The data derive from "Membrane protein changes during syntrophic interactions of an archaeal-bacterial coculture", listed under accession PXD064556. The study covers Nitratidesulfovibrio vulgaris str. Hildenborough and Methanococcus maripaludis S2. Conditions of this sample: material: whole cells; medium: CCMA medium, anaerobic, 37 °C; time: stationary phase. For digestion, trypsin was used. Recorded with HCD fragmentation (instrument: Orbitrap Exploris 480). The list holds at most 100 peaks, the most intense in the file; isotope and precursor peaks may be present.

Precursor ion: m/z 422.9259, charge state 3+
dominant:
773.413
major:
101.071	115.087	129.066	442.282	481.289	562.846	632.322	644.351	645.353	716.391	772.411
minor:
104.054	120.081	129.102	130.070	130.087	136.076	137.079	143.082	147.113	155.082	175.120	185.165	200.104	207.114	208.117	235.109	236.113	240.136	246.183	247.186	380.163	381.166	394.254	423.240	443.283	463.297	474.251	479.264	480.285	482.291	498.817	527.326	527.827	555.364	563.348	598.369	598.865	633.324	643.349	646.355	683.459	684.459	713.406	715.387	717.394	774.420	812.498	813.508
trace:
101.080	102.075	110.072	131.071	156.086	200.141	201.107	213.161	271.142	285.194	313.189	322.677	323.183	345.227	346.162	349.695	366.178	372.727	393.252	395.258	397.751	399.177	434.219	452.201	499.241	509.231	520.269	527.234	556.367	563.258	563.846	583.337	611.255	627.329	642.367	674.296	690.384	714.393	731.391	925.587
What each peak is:
- y1, 175.120
- y3, 345.227
- y4, 442.282
- y5, 555.364
- y6, 683.459
- y7, 812.498
- y8, 925.587
- y8++, 463.297
- y9++, 498.817
- y10++, 527.326
- y11++, 562.846
- y12++, 598.369
- b2, 143.082
- b4, 271.142
- y7-H2O++, 397.751
- a2, 115.087
- internal AGAL, 313.189
- y4 iso1, 443.283
- y10++ iso1, 527.827
- y5 iso1, 556.367
- y11++ iso1, 563.348
- y11++ iso2, 563.846
- y12++ iso1, 598.865
- y6 iso1, 684.459
- y7 iso1, 813.508
Candidate: AAAGALEKLPVAR [0.99]
Modifications: none; Formula: C56H99N17O16; Precursor error: +8.1 ppm; Intensity explained: 26%; Protein match: RNA methyltransferase, TrmH family, group 3 (DVU_0042, Q72G19); Organism: Nitratidesulfovibrio vulgaris; Precursor neutral mass: 1265.756 Da; Order taken from the database: V11-A12
Looks chimeric with: AGAYSFVK (2+, m/z 421.73): b2 129.066, y1 147.113, b3 200.104, y2 246.183, y3 393.252, y4 480.285, y5 643.349